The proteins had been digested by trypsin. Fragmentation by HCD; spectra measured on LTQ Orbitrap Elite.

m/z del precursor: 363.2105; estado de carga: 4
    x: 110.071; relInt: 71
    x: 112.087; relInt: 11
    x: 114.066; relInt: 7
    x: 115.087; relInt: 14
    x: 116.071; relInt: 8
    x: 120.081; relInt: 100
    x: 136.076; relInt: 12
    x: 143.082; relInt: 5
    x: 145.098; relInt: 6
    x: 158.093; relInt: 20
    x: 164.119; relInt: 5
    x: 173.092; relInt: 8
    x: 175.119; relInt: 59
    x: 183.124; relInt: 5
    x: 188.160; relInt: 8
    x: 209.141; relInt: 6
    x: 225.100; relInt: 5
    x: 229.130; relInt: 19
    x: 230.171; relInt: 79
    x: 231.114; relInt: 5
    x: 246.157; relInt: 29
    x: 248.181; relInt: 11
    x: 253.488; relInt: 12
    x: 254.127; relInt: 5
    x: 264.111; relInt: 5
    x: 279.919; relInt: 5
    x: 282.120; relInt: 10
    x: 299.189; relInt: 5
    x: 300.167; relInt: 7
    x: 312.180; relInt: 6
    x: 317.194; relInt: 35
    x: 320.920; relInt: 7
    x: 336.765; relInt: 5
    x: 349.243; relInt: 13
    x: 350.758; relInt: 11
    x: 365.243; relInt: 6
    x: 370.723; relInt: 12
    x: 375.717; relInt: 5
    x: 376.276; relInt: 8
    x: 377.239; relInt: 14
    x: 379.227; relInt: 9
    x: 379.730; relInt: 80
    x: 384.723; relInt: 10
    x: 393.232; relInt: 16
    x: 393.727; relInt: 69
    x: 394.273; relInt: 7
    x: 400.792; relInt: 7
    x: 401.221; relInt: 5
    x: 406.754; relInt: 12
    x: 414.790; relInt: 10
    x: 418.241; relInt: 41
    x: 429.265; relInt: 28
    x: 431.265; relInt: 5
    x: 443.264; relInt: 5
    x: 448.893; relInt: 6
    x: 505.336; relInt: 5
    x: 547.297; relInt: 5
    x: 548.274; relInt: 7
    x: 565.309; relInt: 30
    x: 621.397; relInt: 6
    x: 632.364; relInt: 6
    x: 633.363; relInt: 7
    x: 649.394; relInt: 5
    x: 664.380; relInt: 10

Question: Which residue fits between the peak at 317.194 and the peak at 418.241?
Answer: The peaks are 101.047 apart, matching threonine (T) with residue mass 101.048.

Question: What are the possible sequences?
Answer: FK[TMT6plex]GSHVFTAAR
Estimated confidence: firm
Alternative assignments: none

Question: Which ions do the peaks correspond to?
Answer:
| m/z | ion |
|---|---|
| 175.119 | y1 |
| 246.157 | y2 |
| 317.194 | y3 |
| 418.241 | y4 |
| 565.309 | y5 |
| 664.380 | y6 |
| 401.221 | y7 2+ |
| 505.336 | b2 |
| 649.394 | b4 |
| 393.727 | b5 2+ |
| 443.264 | b6 2+ |
| 158.093 | y1-NH3 |
| 229.130 | y2-NH3 |
| 300.167 | y3-NH3 |
| 547.297 | y5-H2O |
| 632.364 | b4-NH3 |
| 384.723 | b5-H2O 2+ |
| 621.397 | a4 |
| 115.087 | int AA-CO |
| 143.082 | int AA |
| 145.098 | int TA-CO |
| 173.092 | int TA |
| 225.100 | int SH |
| 264.111 | int GSH-H2O |
| 282.120 | int GSH |
| 110.071 | imm. H |
| 112.087 | imm. R-NH3 |
| 120.081 | imm. F |
| 230.171 | intact tag |

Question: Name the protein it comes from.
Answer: Lupus La protein homolog (Ssb, P32067), residues 339 to 349.

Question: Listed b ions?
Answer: b2, b4, b5 and b6.